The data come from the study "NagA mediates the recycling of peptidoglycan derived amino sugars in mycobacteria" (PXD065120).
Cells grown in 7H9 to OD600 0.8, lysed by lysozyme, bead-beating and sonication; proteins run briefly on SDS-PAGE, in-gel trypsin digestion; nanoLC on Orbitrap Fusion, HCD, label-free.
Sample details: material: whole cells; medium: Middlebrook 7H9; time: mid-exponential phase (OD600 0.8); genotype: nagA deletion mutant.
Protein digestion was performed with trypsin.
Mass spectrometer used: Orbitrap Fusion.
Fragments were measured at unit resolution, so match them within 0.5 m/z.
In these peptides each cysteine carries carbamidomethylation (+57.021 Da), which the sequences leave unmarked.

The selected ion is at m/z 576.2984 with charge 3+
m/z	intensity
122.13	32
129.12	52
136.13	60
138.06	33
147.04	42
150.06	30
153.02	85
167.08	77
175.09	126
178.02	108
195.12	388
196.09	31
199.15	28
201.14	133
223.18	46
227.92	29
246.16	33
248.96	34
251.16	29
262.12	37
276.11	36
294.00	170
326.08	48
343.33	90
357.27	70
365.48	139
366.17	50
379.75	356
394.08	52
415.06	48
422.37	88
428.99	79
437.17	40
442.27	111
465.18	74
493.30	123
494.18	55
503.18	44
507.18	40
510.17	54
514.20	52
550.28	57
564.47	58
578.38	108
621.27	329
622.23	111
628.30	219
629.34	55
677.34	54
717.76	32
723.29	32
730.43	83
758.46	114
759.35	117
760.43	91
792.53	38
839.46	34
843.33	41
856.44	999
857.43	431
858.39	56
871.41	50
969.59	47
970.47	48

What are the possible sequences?
* GHVAGAQHIPMGEVPAR [confident, 99%]

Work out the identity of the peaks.
  175.09 y1
  246.16 y2
  343.33 y3
  442.27 y4
  628.30 y6
  759.35 y7
  856.44 y8
  969.59 y9
  195.12 b2
  422.37 b5
  493.30 b6
  621.27 b7
  758.46 b8
  379.75 b8^2
  871.41 b9
  550.28 b11^2
  839.46 y8-NH3
  178.02 b2-NH3
  276.11 b3-H2O
  167.08 a2
  730.43 a8
  494.18 b6 M+1
  622.23 b7 M+1
  629.34 y6 M+1
  857.43 y8 M+1

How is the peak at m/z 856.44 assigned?
mz=856.44; ion=y8; description=the last 8 residues (PMGEVPAR), charge 1+

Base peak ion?
That peak, m/z 856.44, is y8: the last 8 residues (PMGEVPAR), charge 1+.

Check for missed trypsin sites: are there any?
No missed sites.